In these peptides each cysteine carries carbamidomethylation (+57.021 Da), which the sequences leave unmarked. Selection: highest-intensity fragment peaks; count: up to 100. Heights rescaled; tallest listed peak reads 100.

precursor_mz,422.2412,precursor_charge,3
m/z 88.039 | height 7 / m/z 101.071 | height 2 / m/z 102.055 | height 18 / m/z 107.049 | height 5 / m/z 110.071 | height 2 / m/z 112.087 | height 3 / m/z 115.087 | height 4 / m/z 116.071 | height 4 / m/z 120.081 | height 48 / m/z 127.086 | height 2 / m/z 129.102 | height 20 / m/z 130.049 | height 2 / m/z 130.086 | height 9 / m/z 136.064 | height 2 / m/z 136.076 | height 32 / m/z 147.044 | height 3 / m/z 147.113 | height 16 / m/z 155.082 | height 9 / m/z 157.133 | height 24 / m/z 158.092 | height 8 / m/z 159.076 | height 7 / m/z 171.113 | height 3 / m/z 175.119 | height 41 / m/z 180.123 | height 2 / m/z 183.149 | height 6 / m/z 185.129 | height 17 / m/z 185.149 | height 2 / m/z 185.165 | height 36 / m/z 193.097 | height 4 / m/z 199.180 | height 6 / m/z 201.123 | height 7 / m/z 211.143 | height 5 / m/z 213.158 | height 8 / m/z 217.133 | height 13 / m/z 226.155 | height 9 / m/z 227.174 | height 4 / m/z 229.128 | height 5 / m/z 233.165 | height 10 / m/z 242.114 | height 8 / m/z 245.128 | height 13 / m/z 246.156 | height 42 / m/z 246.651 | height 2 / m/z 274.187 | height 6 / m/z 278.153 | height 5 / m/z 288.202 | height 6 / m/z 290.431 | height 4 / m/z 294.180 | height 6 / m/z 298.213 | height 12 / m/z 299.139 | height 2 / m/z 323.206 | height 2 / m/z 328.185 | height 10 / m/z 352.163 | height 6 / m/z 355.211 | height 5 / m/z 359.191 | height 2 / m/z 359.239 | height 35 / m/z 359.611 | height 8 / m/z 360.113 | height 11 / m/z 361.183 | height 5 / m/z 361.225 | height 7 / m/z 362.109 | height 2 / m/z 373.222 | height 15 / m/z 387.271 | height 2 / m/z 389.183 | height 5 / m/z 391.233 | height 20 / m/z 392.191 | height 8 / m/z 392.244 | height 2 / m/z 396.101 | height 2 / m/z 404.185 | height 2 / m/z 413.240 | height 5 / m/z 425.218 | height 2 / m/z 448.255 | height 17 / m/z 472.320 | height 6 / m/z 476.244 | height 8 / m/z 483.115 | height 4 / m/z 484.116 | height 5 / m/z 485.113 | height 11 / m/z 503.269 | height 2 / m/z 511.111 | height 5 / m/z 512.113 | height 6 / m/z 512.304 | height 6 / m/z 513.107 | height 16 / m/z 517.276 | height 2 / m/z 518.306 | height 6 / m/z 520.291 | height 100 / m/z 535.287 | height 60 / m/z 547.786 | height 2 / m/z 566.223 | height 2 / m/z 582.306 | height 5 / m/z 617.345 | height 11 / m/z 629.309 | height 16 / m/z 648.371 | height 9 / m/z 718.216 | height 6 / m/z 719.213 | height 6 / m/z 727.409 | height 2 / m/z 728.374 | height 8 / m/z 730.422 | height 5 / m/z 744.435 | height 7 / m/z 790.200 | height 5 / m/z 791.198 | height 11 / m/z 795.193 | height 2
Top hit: KPFFPLSGPFK (confidence 99%)
Elemental formula: C65H93N13O13
Calculated monoisotopic mass: 1263.7016 Da
Mass error: +0.2 ppm
Bonds covered: 9 of 10
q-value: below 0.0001
Protein match: Apolipophorins (100120378, A0A7M7G5E8)
Protein's organism: Nasonia vitripennis
Ions assigned: 147.113 y(1); 294.180 y(2); 391.233 y(3); 448.255 y(4); 535.287 y(5); 648.371 y(6); 226.155 b(2); 373.222 b(3); 520.291 b(4); 617.345 b(5); 730.422 b(6); 129.102 y(1)-H2O; 130.086 y(1)-NH3; 517.276 y(5)-H2O; 727.409 y(7)-H2O; 355.211 b(3)-H2O; 503.269 b(4)-NH3; 242.114 int(SGP); 389.183 int(SGPF); 120.081 immonium F

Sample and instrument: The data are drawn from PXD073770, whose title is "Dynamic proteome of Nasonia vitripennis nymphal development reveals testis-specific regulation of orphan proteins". The sample under study is from Nasonia vitripennis. Proteins were cut into peptides with trypsin. Spectra from Q Exactive HF.